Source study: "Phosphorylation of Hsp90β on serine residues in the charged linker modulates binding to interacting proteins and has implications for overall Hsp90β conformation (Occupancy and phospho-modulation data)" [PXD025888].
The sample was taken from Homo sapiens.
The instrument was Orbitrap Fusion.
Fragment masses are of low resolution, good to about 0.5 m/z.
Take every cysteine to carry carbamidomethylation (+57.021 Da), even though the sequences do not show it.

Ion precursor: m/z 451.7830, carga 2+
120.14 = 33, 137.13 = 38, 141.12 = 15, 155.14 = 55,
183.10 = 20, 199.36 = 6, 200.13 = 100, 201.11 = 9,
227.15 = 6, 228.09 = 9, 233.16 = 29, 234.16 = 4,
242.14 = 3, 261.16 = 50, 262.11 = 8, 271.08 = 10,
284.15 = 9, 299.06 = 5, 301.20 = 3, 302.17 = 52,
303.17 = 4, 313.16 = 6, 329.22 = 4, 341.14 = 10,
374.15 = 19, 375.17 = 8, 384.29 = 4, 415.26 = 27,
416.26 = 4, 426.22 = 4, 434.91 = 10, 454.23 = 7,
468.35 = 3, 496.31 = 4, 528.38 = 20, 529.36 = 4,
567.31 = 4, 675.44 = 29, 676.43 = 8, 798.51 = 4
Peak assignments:
155.14  y1 +K[+8.0142]
302.17  y2 +F
415.26  y3 +L
528.38  y4 +L
675.44  y5 +F
228.09  b2 +NI
375.17  b3 +F
137.13  y1-H2O
284.15  y2-H2O
200.13  a2
120.14  Imm-F
416.26  y3 iso1
529.36  y4 iso1
676.43  y5 iso1
Match: NIFLLFK[+8.0142]
Probability: 99%
Other possibilities: -
Modifications: a heavy SILAC label on K7
Elemental formula: C40[13C]6H71N7[15N]2O9
Calculated monoisotopic mass: 901.5517 Da
Explained intensity: 61%
Backbone bonds with an ion: 5 of 6
Organism: Homo sapiens
Residues the ladder does not order: N1-I2